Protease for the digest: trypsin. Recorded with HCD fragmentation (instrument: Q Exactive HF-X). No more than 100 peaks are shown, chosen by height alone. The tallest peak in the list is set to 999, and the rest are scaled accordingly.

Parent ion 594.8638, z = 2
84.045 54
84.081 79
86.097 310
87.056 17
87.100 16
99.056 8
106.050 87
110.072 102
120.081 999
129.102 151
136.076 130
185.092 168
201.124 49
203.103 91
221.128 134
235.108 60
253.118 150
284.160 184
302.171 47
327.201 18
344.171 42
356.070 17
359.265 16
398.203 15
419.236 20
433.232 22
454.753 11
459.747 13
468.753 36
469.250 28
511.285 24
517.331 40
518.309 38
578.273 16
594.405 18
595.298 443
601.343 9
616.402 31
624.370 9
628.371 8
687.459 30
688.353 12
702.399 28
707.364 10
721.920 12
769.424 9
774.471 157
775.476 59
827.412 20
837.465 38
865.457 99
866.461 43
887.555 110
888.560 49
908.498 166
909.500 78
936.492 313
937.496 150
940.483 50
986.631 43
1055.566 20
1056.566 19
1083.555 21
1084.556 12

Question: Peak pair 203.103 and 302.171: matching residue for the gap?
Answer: The spacing comes out at 99.068. That corresponds to valine (V), residue mass 99.068.

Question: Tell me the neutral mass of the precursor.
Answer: 1187.713 Da; that is (m/z − 1.00728) times 2.

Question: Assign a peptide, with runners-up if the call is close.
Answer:
1. TTVISAVGTIVK, 99%

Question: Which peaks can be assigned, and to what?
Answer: Imm-K-NH3 = 84.08, Imm-L/I = 86.10, Imm-L/I M+1 = 87.10, y1-H2O = 129.10, b2-H2O = 185.09, b2 = 203.10, b3-H2O = 284.16, b3 = 302.17, y3 = 359.27, y5 = 517.33, y6 = 616.40, y8 = 774.47, y8 M+1 = 775.48, y9 = 887.56, y9 M+1 = 888.56, y10 = 986.63

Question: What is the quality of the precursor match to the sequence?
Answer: Calculation gives m/z 594.8635, hence an error of +0.4 ppm.

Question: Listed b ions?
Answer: b2 and b3.

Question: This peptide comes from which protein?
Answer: SAP30-binding protein (Sap30bp, Q02614), residues 293 to 304.

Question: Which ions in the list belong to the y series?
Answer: y3, y5, y6, y8, y9 and y10.